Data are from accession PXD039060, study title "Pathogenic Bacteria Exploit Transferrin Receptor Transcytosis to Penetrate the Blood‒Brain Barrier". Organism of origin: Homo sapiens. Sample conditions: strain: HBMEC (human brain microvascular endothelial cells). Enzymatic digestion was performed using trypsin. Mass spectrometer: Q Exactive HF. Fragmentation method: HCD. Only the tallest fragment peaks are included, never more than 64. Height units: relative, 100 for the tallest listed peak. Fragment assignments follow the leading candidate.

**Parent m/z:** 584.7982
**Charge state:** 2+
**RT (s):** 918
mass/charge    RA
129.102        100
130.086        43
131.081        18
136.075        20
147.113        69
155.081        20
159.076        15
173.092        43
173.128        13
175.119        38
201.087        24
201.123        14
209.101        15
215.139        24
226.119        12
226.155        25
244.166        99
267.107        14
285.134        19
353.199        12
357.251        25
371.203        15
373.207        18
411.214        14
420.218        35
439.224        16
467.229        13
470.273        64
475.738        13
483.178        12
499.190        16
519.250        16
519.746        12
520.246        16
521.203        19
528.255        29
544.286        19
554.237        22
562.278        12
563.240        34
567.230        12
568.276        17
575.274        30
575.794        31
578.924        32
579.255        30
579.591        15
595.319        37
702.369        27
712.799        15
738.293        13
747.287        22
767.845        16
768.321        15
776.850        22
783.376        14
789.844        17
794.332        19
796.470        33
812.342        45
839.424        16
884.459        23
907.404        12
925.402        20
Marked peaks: 147.11 = y1 +K, 244.17 = y2 +P, 357.25 = y3 +L, 702.37 = y6 +TED, 839.42 = y7 +H, 420.22 = y7^2, 528.26 = y9^2 +SE, 201.12 = b2 +LS, 467.23 = b4 +EH, 568.28 = b5 +T, 812.34 = b7 +ED, 129.10 = y1-H2O, 130.09 = y1-NH3, 226.16 = y2-H2O, 411.21 = y7-H2O^2, 475.74 = y8-H2O^2, 519.25 = y9-H2O^2, 519.75 = y9-NH3^2, 794.33 = b7-H2O, 907.40 = b8-H2O, 173.13 = a2, 575.79 = p-H2O^2, 520.25 = y9-NH3^2+i
Plausible peptides:
- LSEHTEDLPK - almost certain, 99%
Molecular formula: C50H81N13O19; Theoretical neutral mass: 1167.5772 Da; Precursor error: +4.0 ppm; Explained intensity: 44%; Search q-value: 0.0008; From protein: Negative elongation factor A (NELFA, Q9H3P2); Residues: 482-491; Measured neutral mass: 1167.582 Da